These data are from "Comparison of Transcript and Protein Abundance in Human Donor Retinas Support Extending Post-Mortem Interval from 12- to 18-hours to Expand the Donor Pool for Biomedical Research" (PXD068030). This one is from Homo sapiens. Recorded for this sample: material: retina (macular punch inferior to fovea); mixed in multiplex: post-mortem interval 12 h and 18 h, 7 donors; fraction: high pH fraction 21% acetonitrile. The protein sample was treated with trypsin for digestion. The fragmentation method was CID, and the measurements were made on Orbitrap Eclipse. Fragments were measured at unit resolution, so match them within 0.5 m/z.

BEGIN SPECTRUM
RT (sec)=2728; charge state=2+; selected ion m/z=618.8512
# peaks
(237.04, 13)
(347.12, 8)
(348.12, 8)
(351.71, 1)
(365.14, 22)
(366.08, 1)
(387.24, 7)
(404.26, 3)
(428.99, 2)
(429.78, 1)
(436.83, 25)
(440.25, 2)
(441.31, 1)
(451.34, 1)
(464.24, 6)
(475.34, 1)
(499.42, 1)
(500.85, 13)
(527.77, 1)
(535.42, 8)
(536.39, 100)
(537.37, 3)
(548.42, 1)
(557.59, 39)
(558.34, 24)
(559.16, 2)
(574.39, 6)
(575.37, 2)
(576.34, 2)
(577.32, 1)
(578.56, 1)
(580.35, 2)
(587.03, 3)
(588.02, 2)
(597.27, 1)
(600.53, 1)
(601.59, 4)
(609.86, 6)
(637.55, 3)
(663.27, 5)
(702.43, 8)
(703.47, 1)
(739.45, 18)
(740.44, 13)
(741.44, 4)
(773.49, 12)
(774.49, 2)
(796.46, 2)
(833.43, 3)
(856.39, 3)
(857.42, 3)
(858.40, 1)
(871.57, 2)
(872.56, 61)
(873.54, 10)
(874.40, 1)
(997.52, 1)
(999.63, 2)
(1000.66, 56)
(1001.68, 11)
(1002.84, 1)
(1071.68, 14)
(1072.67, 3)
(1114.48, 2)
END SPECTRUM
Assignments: 237.04 is y2 +AM(+15.99) | 365.14 is y3 +Q | 464.24 is y4 +V | 535.42 is y5 +A | 663.27 is y6 +Q | 833.43 is y8 +AV | 404.26 is b1 +(+304.21)-V | 574.39 is b3 +AV | 702.43 is b4 +Q | 773.49 is b5 +A | 872.56 is b6 +V | 1000.66 is b7 +Q | 1071.68 is b8 +A | 347.12 is y3-H2O | 348.12 is y3-NH3 | 609.86 is parent-H2O 2+ | 366.08 is y3 iso1 | 575.37 is b3 iso1 | 703.47 is b4 iso1 | 774.49 is b5 iso1 | 873.54 is b6 iso1 | 1001.68 is b7 iso1 | 1072.67 is b8 iso1
Proposed sequence: (+304.21)-VAVQAVQAM(+15.99) (0.99)
Modifications: a TMTpro tag on the N-terminus and oxidation on M9
Chemical formula: C47[13C]7H94N12[15N]2O16S
Calculated mass: 1235.6868 Da
Cleavages seen: 7 of 8
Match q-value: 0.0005
From protein: Guanylate kinase (GUK1, Q16774)
Species: Homo sapiens
Observed mass: 1235.688 Da
Termini: one end was not made by the enzyme
Order taken from the database: A2-V3